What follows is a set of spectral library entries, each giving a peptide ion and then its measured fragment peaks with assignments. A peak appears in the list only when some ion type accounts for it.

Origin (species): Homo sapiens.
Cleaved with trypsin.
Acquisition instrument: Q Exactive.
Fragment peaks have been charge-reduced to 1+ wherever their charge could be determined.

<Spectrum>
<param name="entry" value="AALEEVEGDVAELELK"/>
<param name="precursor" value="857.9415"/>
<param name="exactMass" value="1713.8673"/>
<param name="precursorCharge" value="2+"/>
<mass_to_charge>185.1285 201.0871 201.1232 215.1393 229.1186 231.0975 241.0818 243.1341 256.1656 259.0925 260.1967 272.1247 284.0888 300.1563 302.0979 314.1704 340.1505 357.2137 358.1616 371.2321 372.1763 385.2088 389.2400 401.1654 443.2105 486.2580 496.2420 502.3227 514.2468 631.3696 702.4008 801.4739 916.5068 973.5222 1084.5576 1102.5638 1201.6215 1330.6707 1459.7166</mass_to_charge>
<rel_int>14 27 22 35 20 9 25 95 39 40 39 19 8 16 21 28 15 13 18 30 61 24 18 25 27 5 14 58 25 32 51 34 12 83 9 100 43 24 7</rel_int>
<label>"internal AL" "internal AE" "internal EV-CO" "internal LE-CO" "internal EV" "internal EE-CO" "internal EE-H2O" "internal LE" "b3" "internal EE" "y2" "internal GDV" "internal EGD-H2O" "internal VAE" "internal EGD" "internal ALE" "internal EEV-H2O" "a4" "internal EEV" "y3-H2O" "internal LEE" "b4" "y3" "internal VEGD" "internal ALEE" "a5" "b5-H2O" "y4" "b5" "y5" "y6" "y7" "y8" "y9" "y10-H2O" "y10" "y11" "y12" "y13"</label>
</Spectrum>
ID confidence: 0.99

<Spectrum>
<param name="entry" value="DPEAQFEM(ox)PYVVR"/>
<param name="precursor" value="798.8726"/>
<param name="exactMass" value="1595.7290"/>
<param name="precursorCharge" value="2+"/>
<mass_to_charge>185.0920 195.0760 213.0868 257.1628 274.1868 298.1389 314.1342 324.1189 342.1295 360.1929 373.2560 395.1557 413.1661 426.1985 541.2248 616.3449 633.3718 716.4094 780.4119 817.3369 845.4518 909.4485 992.5182 1056.5226 1120.5798 1184.5834 1191.6143 1255.6218</mass_to_charge>
<rel_int>34 14 33 3 9 10 3 19 61 9 7 7 22 5 6 6 58 48 15 2 41 10 100 19 66 4 66 8</rel_int>
<label>"a2" "b2-H2O" "b2" "y2-NH3" "y2" "internal PEA" "a3" "b3-H2O" "b3" "internal PYV" "y3" "b4-H2O" "b4" "internal PEAQ" "b5" "y5-NH3" "y5" "y6-CH4SO" "y6" "b7" "y7-CH4SO" "y7" "y8-CH4SO" "y8" "y9-CH4SO" "y9" "y10-CH4SO" "y10"</label>
</Spectrum>
ID confidence: 0.99

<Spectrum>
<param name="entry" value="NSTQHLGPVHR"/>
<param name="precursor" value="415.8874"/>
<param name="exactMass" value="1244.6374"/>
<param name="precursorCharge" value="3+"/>
<mass_to_charge>283.1636 295.1521 312.1779 408.2382 411.2471 463.7539 508.3008 565.3205 678.4081 815.4707</mass_to_charge>
<rel_int>4 7 14 6 30 5 28 100 63 26</rel_int>
<label>"y5^2+" "y2-NH3" "y2" "y7^2+" "y3" "y8-NH3^2+" "y4" "y5" "y6" "y7"</label>
</Spectrum>
ID confidence: 0.99